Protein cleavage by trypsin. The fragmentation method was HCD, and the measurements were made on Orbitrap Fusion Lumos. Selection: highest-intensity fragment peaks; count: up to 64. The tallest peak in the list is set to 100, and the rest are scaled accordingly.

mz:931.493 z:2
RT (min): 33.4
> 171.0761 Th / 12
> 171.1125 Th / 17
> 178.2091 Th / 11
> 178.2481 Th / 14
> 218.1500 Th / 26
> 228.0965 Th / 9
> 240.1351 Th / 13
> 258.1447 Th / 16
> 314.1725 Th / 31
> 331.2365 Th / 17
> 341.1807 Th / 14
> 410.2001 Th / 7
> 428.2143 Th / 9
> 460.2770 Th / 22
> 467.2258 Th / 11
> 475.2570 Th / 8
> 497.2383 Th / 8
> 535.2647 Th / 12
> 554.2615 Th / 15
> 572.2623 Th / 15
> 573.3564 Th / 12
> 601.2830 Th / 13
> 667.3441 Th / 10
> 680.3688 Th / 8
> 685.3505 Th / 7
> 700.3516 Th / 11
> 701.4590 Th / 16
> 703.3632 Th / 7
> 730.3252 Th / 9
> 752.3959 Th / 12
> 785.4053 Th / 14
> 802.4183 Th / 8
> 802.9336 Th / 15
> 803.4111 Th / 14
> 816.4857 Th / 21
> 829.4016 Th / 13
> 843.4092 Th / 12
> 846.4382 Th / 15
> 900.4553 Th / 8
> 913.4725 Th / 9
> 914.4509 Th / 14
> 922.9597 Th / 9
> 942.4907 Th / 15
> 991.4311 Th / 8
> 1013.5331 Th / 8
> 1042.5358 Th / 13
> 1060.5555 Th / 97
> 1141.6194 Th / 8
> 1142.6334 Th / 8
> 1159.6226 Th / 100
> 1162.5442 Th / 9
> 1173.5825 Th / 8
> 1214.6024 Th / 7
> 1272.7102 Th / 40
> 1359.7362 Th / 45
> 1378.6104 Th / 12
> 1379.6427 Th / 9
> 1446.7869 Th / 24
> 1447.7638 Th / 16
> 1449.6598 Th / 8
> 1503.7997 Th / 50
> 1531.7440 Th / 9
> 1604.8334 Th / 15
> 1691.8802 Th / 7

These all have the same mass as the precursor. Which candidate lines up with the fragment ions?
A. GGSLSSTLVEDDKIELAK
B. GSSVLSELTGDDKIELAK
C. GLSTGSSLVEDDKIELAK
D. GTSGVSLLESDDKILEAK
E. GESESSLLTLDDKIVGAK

GLSTGSSLVEDDKIELAK, candidate C.

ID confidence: 99%
Assigned peaks: y2+ at 218.1500 | y3+ at 331.2365 | y4+ at 460.2770 | y5+ at 573.3564 | y6+ at 701.4590 | y7+ at 816.4857 | y9+ at 1060.5555 | y10+ at 1159.6226 | y11+ at 1272.7102 | y12+ at 1359.7362 | y12++ at 680.3688 | y13+ at 1446.7869 | y14+ at 1503.7997 | y14++ at 752.3959 | y15+ at 1604.8334 | y15++ at 802.9336 | y16+ at 1691.8802 | y16++ at 846.4382 | b2+ at 171.1125 | b3+ at 258.1447 | b8+ at 703.3632 | b9+ at 802.4183 | b15+ at 1531.7440 | y9-H2O+ at 1042.5358 | y10-H2O+ at 1141.6194 | b3-H2O+ at 240.1351 | b4-H2O+ at 341.1807 | b7-H2O+ at 572.2623 | b8-H2O+ at 685.3505 | b10-H2O+ at 913.4725 | precursor-NH3++ at 922.9597 | internal-ELA at 314.1725